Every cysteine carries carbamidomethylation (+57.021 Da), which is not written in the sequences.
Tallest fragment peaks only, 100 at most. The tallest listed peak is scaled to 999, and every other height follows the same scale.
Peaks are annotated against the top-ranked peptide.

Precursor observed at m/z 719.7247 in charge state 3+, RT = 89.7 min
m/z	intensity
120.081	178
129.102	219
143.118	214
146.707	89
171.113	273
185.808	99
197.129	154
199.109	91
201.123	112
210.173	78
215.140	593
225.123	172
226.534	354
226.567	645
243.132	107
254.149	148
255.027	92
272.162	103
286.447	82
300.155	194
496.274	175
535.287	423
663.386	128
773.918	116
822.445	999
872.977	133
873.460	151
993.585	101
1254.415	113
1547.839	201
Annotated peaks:
  535.287 y4
  663.386 y5 +K
  773.918 y13^2
  822.445 y14^2 +P
  872.977 y15^2 +T
  243.132 b2 +EL
  300.155 b3 +G
  129.102 y1-H2O
  225.123 b2-H2O
  496.274 b5-H2O
  215.140 a2
  272.162 a3
  143.118 internal-LG-CO
  171.113 internal-LG
  199.109 internal-TP
Rank 1: ELGITPPTSWADLIKPQYK
Posterior probability: 0.90
Theoretical neutral mass: 2156.1518 Da; Error: +0.2 ppm; Intensity explained: 60%; Bonds covered: 7 of 18; Protein: Iron ABC transporter substrate-binding protein (CBS1_07580, A0ABX5QUD5); Location: 118-136; Organism: Fervidobacterium changbaicum; Residues whose order the peaks leave open: E1-L2, P7-I14, P16-K19

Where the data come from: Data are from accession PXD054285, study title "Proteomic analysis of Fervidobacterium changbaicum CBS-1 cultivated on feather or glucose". Taxon: Fervidobacterium changbaicum. Sample details: strain: CBS-1; genome: CP026721. Cleavage enzyme: trypsin. The peptides were measured on Orbitrap Exploris 480.